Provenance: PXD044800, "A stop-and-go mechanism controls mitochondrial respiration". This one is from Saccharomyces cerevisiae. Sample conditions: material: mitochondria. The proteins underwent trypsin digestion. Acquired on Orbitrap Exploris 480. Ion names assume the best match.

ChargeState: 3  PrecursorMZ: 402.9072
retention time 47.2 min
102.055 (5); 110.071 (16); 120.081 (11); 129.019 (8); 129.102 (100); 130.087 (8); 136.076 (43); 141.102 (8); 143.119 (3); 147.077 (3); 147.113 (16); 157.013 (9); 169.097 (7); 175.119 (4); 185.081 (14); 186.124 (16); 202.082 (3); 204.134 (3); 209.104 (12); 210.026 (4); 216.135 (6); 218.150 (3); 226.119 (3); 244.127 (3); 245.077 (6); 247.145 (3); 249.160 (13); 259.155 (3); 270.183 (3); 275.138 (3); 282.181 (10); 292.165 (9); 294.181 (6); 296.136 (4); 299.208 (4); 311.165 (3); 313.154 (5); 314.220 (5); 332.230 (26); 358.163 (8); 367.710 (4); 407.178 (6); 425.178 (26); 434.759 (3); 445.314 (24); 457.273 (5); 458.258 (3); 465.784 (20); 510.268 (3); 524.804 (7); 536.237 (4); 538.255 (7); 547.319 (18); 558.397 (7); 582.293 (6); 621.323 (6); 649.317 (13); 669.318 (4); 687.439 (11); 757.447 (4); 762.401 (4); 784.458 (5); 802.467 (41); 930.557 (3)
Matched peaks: 147.11 y1; 332.23 y2; 445.31 y3; 558.40 y4; 687.44 y5; 802.47 y6; 930.56 y7; 465.78 y7++; 547.32 y8++; 649.32 b5; 762.40 b6; 129.10 y1-H2O; 130.09 y1-NH3; 314.22 y2-H2O; 784.46 y6-H2O; 457.27 y7-NH3++; 249.16 a2; 621.32 a5; 358.16 int. DEI; 536.24 int. YKDE; 102.06 E immonium; 136.08 Y immonium
Potential peptides:
- LYKDEIIK[+57.0215]K: medium, 75%
Neutral mass: 1205.700 Da